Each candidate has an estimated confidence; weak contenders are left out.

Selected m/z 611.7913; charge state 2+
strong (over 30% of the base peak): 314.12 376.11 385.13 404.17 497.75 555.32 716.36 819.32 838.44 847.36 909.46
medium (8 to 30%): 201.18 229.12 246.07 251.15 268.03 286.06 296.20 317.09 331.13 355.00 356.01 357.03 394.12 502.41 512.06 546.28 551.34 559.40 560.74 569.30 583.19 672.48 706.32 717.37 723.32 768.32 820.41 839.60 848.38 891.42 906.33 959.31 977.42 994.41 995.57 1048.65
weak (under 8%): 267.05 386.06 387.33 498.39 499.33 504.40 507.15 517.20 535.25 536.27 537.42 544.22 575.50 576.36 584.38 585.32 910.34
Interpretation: (+42.01)-ASLADDGFSAAR
How sure: very strong
PTMs: acetylation on the N-terminus | Molecular formula: C51H79N15O20 | Calculated monoisotopic mass: 1221.5626 Da | Precursor mass error: +4.5 ppm | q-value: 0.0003 | Observed mass: 1221.568 Da
Explained peaks: 201.18 b2+; 229.12 y2-NH3+; 246.07 y2+; 286.06 a3+; 296.20 b3-H2O+; 314.12 b3+; 317.09 y3+; 385.13 b4+; 386.06 b4+ iso1; 404.17 y4+; 551.34 y5+; 555.32 y11++; 706.32 y7-NH3+; 723.32 y7+; 819.32 b8+; 820.41 b8+ iso1; 838.44 y8+; 839.60 y8+ iso1; 906.33 b9+; 909.46 y9+; 910.34 y9+ iso1; 959.31 b10-H2O+; 977.42 b10+

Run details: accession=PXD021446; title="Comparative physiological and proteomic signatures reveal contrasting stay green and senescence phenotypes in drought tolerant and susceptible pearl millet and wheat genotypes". Species in the dataset: Triticum aestivum and [Pennisetum] glaucum subsp. monodii. Sample details: extract: total protein, SDS-PAGE pre-fractionated, in-gel tryptic digest. The protease here was trypsin. Measured on LTQ Orbitrap Elite (CID). Fragment tolerance: 0.5 m/z.